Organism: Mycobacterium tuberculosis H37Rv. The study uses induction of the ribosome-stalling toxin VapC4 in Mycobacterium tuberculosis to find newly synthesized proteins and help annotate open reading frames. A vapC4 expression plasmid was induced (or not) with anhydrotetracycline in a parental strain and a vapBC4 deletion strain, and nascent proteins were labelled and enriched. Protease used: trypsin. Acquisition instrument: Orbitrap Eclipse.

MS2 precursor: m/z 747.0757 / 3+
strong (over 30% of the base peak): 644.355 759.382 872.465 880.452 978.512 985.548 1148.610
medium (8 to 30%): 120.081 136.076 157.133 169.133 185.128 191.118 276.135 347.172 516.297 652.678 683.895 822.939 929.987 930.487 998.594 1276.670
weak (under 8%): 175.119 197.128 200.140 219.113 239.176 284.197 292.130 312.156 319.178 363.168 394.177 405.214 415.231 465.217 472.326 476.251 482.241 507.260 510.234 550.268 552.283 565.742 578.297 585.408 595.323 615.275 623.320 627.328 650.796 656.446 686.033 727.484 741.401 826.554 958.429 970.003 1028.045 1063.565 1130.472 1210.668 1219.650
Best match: LAVPVDYDRPDGDVAALALIR 99%
Modified residues: none
Calculated mass: 2238.2008 Da
Precursor mass error: +2.0 ppm
Bonds covered: 16 of 20
Source protein: Serine protease Hip1 (hip1, P9WHR3)
Organism: Mycobacterium tuberculosis
Observed mass: 2238.205 Da
Residues the ladder does not order: P10-D11, G12-D13, A18-I20
Marked peaks: 175.12 (y1) | 472.33 (y4) | 585.41 (y5) | 656.45 (y6) | 727.48 (y7) | 826.55 (y8) | 998.59 (y10) | 1210.67 (y12) | 683.90 (y13^2) | 741.40 (y14^2) | 822.94 (y15^2) | 880.45 (y16^2) | 929.99 (y17^2) | 978.51 (y18^2) | 652.68 (y18^3) | 1028.05 (y19^2) | 1063.57 (y20^2) | 185.13 (b2) | 284.20 (b3) | 970.00 (y18-17^2) | 157.13 (a2) | 312.16 (internal PVD) | 136.08 (Y immonium) | 930.49 (y17^2 M+1)
Probably co-isolated: AFGAYLIDQPLMR, 2+, precursor 747.89. Ions: 219.11 (b2) | 276.14 (b3) | 347.17 (b4) | 510.23 (b5) | 516.30 (y4) | 623.32 (b6) | 644.36 (y5) | 759.38 (y6) | 872.47 (y7) | 985.55 (y8) | 1148.61 (y9) | 1219.65 (y10) | 1276.67 (y11)